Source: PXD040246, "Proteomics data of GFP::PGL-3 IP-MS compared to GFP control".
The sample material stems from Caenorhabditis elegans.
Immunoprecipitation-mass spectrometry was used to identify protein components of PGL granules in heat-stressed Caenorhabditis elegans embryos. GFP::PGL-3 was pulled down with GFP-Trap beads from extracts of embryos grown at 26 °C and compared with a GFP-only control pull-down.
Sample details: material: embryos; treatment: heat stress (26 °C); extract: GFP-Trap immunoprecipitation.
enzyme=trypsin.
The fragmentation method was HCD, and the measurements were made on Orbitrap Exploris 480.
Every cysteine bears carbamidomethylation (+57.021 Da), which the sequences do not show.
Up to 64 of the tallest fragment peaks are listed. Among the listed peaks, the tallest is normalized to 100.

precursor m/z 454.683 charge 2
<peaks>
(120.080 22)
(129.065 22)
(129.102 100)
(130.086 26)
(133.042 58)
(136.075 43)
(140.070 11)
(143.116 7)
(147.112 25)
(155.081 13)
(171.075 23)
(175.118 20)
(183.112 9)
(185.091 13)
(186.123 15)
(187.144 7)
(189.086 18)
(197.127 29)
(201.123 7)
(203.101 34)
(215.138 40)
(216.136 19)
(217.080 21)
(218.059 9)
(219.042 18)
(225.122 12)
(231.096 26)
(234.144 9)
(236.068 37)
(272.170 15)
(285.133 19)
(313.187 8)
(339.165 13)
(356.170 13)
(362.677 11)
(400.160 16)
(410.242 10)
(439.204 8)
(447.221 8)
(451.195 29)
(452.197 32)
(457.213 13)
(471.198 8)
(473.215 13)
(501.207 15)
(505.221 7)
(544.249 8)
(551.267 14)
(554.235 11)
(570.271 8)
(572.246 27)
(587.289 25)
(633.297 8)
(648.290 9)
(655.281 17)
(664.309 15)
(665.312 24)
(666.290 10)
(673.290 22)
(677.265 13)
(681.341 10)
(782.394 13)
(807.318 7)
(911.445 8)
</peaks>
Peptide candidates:
  TDFHATCG - 99%
PTMs: only the fixed ones | Elemental formula: C37H53N11O14S | Share of listed intensity explained: 23% | Bond coverage: 4 of 7 | Organism: Caenorhabditis elegans | Measured neutral mass: 907.351 Da
Peaks accounted for: {"120.08": "imm(F)", "133.04": "imm(C(cam))", "189.09": "a2", "217.08": "b2", "218.06": "y2-H2O", "236.07": "y2", "473.22": "a4", "501.21": "b4", "544.25": "a5", "554.24": "b5-H2O", "572.25": "b5", "655.28": "b6-H2O", "673.29": "b6"}